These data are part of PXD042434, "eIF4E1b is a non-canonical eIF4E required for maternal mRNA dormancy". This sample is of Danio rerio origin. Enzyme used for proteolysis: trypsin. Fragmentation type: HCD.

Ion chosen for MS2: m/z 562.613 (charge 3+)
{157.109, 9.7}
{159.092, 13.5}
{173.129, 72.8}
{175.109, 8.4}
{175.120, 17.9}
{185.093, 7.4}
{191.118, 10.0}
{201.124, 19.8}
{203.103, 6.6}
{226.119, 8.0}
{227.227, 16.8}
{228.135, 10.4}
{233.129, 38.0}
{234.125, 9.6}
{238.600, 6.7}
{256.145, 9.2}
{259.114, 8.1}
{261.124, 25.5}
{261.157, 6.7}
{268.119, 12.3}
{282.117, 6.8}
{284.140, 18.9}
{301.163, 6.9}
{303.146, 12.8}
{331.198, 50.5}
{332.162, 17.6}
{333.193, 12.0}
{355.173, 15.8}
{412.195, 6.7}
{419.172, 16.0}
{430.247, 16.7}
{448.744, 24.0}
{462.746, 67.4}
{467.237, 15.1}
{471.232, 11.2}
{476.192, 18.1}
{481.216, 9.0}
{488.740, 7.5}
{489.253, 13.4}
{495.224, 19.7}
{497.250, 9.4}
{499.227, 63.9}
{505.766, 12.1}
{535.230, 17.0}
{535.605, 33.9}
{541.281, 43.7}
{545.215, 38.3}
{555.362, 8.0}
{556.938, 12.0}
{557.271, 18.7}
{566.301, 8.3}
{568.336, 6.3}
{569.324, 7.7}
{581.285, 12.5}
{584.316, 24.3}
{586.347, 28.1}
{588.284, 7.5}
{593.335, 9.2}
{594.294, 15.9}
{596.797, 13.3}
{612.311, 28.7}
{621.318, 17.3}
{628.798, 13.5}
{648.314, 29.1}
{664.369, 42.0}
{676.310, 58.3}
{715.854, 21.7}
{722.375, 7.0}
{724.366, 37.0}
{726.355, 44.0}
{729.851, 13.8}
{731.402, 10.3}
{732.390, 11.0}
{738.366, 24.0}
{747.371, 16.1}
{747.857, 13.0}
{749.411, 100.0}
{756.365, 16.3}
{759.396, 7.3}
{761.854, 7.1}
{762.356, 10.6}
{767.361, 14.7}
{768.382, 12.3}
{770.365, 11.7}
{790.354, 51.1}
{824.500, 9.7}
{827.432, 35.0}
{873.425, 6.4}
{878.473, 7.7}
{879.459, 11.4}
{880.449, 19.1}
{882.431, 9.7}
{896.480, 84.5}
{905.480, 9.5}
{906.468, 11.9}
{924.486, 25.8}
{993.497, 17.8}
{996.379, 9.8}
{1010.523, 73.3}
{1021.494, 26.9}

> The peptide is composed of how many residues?
Its length is 13 residues.

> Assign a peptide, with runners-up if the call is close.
{"RM[Oxidation]DGSLNFYRPWK": "secure"}

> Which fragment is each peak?
159.092 [immonium W]; 238.600 [b4^2+]; 282.117 [b5^2+]; 333.193 [y2]; 355.173 [b3-CH4SO]; 412.195 [b4-CH4SO]; 419.172 [b3]; 430.247 [y3]; 448.744 [y6^2+]; 476.192 [b4]; 497.250 [y7-NH3^2+]; 499.227 [b5-CH4SO]; 505.766 [y7^2+]; 541.281 [p-CH4SO^3+]; 545.215 [b5-H2O]; 556.938 [p-NH3^3+]; 557.271 [p-NH3^3+ isotope]; 568.336 [y4-H2O]; 569.324 [y4-NH3]; 581.285 [int NFYR]; 586.347 [y4]; 612.311 [b6-CH4SO]; 628.798 [b10^2+]; 648.314 [a6]; 676.310 [b6]; 726.355 [b7-CH4SO]; 732.390 [y5-NH3]; 749.411 [y5]; 756.365 [y12-H2O^2+]; 761.854 [b12-NH3^2+]; 762.356 [a7]; 770.365 [b12^2+]; 790.354 [b7]; 873.425 [b8-CH4SO]; 879.459 [y6-NH3]; 896.480 [y6]; 993.497 [y7-NH3]; 1010.523 [y7]
Apparently also in the isolation window: SLPYAYVPSK/2 at m/z 562.80, with 201.124 [b2]; 331.198 [y3]; 593.335 [y5]; 664.369 [y6]; 827.432 [y7]; 924.486 [y8]